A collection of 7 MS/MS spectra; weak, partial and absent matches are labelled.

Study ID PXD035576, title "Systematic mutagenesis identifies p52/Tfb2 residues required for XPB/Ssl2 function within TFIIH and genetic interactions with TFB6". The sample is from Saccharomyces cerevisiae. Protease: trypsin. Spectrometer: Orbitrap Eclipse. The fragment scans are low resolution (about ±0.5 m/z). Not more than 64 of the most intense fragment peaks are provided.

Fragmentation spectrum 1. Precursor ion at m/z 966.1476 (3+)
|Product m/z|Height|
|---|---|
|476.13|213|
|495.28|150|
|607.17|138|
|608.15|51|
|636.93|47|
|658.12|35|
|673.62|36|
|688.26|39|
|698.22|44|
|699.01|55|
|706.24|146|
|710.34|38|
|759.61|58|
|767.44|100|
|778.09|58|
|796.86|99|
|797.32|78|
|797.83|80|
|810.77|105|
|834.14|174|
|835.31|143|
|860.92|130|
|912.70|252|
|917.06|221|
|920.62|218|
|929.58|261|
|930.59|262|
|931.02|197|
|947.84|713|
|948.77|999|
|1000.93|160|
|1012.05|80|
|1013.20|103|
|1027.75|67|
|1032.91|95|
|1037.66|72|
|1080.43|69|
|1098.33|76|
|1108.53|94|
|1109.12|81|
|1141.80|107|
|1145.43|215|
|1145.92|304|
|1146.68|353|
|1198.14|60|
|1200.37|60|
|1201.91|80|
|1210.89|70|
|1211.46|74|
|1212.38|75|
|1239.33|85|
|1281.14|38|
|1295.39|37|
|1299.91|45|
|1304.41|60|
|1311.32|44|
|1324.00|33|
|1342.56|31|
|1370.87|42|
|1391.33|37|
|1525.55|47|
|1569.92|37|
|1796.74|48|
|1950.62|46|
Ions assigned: 476.13 [y3 +WDR], 607.17 [y4 +M], 706.24 [y5 +V], 834.14 [y6 +Q], 917.06 [y14^2], 495.28 [b5], 796.86 [b15^2], 1145.92 [b21^2], 1000.93 [y16-17^2 or y16-18^2], 1201.91 [y20^2 or b22-18^2], 608.15 [y4 M+1]
Suggested sequence: IPNAVPISSGQDWNLDELLQVMWDR
Match probability: 0.90
Precursor error: -0.5 ppm; Matched intensity: 22%; Bonds covered: 7 of 24; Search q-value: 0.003; Organism: Saccharomyces cerevisiae; Neutral mass: 2895.421 Da

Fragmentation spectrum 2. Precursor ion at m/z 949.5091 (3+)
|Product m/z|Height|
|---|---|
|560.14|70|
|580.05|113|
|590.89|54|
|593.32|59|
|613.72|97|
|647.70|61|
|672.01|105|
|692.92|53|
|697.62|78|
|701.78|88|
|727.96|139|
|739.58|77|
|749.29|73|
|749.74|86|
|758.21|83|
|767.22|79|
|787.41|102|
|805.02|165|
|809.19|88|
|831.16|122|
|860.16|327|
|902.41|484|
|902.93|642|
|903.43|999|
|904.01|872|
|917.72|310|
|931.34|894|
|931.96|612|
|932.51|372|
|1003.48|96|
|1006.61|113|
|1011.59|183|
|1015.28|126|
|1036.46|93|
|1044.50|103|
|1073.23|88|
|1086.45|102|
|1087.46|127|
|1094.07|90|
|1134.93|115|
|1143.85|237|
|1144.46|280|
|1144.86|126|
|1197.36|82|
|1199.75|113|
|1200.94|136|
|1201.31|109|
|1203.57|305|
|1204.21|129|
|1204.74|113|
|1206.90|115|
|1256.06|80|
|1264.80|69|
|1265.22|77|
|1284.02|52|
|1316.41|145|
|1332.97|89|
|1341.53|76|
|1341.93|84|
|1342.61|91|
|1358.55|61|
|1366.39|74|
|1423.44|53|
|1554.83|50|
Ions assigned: 787.41 [y7], 902.41 [y8 +D], 593.32 [y11^2 +GIL], 1332.97 [y12 +F], 767.22 [y14^2 +SL], 1086.45 [b11], 1199.75 [b12 +L], 701.78 [b14^2 +DS], 860.16 [b17^2 +LFG], 1087.46 [b21^2], 1144.46 [b22^2 +I], 1200.94 [b23^2 +I], 1264.80 [b24^2 +Q], 1341.93 [b26-18^2]
Suggested sequence: TGQATLEGSQLLDSLFGILDNIIQTAK
Match probability: 0.90
Precursor error: -0.6 ppm; Matched intensity: 19%; Bonds covered: 13 of 26; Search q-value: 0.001; Organism: Saccharomyces cerevisiae; Neutral mass: 2845.505 Da

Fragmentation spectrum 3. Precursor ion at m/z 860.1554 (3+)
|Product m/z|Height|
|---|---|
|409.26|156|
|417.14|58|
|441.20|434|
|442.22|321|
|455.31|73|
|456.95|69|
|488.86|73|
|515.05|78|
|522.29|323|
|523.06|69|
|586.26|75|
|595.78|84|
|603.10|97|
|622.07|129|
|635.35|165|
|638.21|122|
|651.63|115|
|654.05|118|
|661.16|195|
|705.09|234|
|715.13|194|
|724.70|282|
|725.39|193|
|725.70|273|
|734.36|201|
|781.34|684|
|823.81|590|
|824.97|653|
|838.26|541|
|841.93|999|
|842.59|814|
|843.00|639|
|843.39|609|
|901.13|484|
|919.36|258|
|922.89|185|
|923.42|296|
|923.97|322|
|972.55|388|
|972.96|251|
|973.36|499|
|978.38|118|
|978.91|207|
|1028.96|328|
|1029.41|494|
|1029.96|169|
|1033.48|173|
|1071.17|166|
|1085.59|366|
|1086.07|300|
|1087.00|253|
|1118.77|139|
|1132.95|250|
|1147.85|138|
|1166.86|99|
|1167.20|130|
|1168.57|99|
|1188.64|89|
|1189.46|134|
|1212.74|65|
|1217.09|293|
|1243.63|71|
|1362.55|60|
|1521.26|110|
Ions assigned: 409.26 [y3 +YVK], 522.29 [y4 +L], 635.35 [y5 +L], 734.36 [y6 +V], 661.16 [b12^2], 724.70 [b14^2 +AG], 781.34 [b15^2 +L], 923.42 [b18^2 +VLA], 972.55 [b19^2 +V], 1029.41 [b20^2 +L], 1085.59 [b21^2 +L], 1167.20 [b22^2 +Y], 1217.09 [b23^2 +V], 1189.46 [b11-18]
Suggested sequence: PFGIDNTDFTVLAGLVLAVLLYVK
Match probability: 0.60
Neutral mass: 2577.444 Da

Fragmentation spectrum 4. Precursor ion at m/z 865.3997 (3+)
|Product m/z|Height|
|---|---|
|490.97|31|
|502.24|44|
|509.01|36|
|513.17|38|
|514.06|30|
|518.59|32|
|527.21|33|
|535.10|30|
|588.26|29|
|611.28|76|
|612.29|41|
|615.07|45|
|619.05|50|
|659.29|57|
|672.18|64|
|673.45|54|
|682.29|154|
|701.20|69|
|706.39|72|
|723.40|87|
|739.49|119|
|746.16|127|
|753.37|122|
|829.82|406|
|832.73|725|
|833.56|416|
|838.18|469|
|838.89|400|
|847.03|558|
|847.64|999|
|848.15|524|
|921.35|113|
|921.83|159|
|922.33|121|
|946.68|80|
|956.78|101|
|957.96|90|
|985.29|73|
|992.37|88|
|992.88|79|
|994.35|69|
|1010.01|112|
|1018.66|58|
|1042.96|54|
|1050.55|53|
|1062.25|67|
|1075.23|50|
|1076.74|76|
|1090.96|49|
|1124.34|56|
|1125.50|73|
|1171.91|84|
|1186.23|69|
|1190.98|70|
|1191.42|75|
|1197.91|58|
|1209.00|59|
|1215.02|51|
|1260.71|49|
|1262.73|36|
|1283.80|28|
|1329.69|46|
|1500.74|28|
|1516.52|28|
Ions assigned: 611.28 [y5], 682.29 [y6 +A], 753.37 [y7 +A], 921.83 [b19^2], 956.78 [b20^2 +A], 992.37 [b21^2 +A], 1171.91 [b24-18^2]
Suggested sequence: DAGVGVDDDHQSMAMAAVAAAYTLSK
Match probability: 0.60
Neutral mass: 2593.177 Da

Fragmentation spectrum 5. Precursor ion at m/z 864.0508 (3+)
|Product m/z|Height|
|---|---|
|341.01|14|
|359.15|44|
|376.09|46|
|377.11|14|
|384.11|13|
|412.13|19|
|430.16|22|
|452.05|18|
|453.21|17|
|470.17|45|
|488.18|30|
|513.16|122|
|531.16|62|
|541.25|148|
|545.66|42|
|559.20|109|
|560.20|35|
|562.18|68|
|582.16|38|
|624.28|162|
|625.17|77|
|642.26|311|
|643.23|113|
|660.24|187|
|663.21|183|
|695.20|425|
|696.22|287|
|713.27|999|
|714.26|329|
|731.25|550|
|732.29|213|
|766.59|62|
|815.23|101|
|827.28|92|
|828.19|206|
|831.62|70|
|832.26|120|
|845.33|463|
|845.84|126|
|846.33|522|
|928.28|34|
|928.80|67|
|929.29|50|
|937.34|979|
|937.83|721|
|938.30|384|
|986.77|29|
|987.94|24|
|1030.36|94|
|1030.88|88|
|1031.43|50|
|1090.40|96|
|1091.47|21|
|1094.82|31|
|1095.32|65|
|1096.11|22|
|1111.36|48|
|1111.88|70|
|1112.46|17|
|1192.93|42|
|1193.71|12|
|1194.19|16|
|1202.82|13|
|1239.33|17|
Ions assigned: 1090.40 [y10], 937.34 [y17^2], 1030.36 [y19^2 +SV], 1095.32 [y20^2 +E], 531.16 [b5], 513.16 [b5-18], 1091.47 [y10 M+1]
Suggested sequence: EGSQESVPGNEKEEPQNDASTTEK
Match probability: 0.90
Precursor error: -0.3 ppm; Matched intensity: 15%; Bonds covered: 4 of 23; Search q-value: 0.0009; Organism: Saccharomyces cerevisiae; Neutral mass: 2589.131 Da

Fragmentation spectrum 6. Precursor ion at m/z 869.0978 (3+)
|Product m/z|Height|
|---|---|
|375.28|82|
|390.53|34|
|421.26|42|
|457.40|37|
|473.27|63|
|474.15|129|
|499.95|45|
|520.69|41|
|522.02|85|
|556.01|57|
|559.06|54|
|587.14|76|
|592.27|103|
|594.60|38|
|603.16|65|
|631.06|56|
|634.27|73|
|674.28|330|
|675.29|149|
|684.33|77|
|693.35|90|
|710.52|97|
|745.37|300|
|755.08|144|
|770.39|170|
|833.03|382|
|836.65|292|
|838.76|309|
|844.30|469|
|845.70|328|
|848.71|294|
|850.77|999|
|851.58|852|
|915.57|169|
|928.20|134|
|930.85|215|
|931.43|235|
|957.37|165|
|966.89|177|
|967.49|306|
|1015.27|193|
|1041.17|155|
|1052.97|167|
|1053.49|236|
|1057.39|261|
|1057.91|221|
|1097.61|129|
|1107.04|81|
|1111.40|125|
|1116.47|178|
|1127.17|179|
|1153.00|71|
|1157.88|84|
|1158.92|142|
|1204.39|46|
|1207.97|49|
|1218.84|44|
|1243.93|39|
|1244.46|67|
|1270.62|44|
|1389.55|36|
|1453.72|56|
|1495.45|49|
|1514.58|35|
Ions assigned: 375.28 [y3 +EAR], 474.15 [y4 +V], 587.14 [y5 +I], 674.28 [y6 +S], 745.37 [y7 +A], 844.30 [y8 +V], 957.37 [y9 +L], 1052.97 [y20^2], 1244.46 [b11], 931.43 [b17^2], 966.89 [b18^2 +A], 1116.47 [b21^2 +SIV], 1097.61 [y11-18], 1057.39 [b20-18^2], 1107.04 [b21-18^2], 675.29 [y6 M+1]
Suggested sequence: SWDLVKVDDEGDMASLVASIVEAR
Match probability: 0.90
Precursor error: -1.0 ppm; Matched intensity: 29%; Bonds covered: 9 of 23; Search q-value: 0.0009; Organism: Saccharomyces cerevisiae; Neutral mass: 2604.272 Da

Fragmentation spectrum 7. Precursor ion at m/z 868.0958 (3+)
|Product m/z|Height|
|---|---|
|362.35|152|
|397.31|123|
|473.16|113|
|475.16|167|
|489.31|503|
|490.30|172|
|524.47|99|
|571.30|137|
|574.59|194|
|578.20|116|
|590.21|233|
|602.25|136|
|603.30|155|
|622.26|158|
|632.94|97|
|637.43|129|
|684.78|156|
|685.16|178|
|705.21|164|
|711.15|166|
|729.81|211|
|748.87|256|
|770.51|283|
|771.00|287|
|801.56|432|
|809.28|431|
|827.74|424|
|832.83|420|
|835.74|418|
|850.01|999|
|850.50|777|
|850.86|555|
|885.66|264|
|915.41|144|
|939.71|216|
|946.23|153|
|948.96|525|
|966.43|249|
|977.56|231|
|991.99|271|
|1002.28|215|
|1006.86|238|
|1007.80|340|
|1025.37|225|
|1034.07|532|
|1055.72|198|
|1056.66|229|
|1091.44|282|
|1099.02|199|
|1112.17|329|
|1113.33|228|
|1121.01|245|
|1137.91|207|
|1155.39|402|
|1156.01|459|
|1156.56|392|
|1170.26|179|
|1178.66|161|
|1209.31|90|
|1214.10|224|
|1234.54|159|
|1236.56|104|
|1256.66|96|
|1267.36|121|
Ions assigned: 489.31 [y4], 602.25 [y5 +L], 977.56 [y8 +DFL], 685.16 [y11^2 +NNY], 850.50 [y14^2 +EMA], 915.41 [y15^2 +E], 1006.86 [y17^2 +PS], 1121.01 [y19^2 +ID], 362.35 [b3 +TFL], 475.16 [b4 +I], 590.21 [b5 +D], 1234.54 [b11], 991.99 [b17-18^2], 1099.02 [b19-18^2], 490.30 [y4 M+1]
Suggested sequence: TFLIDPSEEMANNYDFLLTLQK
Match probability: 0.90
Precursor error: -0.6 ppm; Matched intensity: 23%; Bonds covered: 9 of 21; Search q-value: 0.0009; Organism: Saccharomyces cerevisiae; Neutral mass: 2601.266 Da